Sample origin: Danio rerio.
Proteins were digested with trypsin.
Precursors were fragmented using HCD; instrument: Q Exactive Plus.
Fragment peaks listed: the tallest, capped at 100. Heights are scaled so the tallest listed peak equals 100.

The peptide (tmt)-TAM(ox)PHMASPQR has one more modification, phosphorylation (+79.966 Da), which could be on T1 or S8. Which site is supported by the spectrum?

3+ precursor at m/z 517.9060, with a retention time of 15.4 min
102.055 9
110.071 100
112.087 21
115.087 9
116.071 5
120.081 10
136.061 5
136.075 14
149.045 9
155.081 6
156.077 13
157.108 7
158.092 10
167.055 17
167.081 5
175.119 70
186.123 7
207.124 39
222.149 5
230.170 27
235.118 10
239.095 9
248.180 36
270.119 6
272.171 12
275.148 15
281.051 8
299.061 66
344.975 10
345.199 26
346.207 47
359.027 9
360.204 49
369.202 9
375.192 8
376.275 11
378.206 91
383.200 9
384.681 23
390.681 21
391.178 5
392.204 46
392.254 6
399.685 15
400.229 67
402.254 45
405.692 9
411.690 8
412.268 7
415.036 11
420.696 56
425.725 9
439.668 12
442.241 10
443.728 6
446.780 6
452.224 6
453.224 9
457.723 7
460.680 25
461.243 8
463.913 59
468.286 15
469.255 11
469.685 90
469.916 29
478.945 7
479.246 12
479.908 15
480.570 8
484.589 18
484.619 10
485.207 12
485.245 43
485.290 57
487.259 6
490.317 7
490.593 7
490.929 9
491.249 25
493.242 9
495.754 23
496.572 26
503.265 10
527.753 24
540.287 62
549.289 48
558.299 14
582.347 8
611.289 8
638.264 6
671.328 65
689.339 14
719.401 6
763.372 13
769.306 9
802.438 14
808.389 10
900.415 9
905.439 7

b5^2 at 392.204, b2 at 402.254 and b3 at 549.289 will fit S8 but will not fit T1. Site: S8. Peptide: (tmt)-TAM(ox)PHMAS(ph)PQR.

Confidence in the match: almost certain, 99%
Peak annotations: 110.071 -> Imm-H | 112.087 -> Imm-R-NH3 | 157.108 -> y1-H2O | 158.092 -> y1-NH3 | 175.119 -> y1 | 230.170 -> tag ion | 383.200 -> y3-NH3 | 392.204 -> b5^2 | 400.229 -> y3 | 402.254 -> b2 | 453.224 -> y8-H3PO4^2 | 457.723 -> b6^2 | 469.255 -> y4-H3PO4 | 485.245 -> precursor-H3PO4^3 | 485.290 -> b3-CH4SO | 493.242 -> b7^2 | 496.572 -> precursor-CH4SO^3 | 527.753 -> b8-H3PO4^2 | 540.287 -> y5-H3PO4 | 549.289 -> b3 | 582.347 -> b4-CH4SO | 638.264 -> y5 | 671.328 -> y6-H3PO4 | 719.401 -> b5-CH4SO | 769.306 -> y6 | 808.389 -> y7-H3PO4 | 905.439 -> y8-H3PO4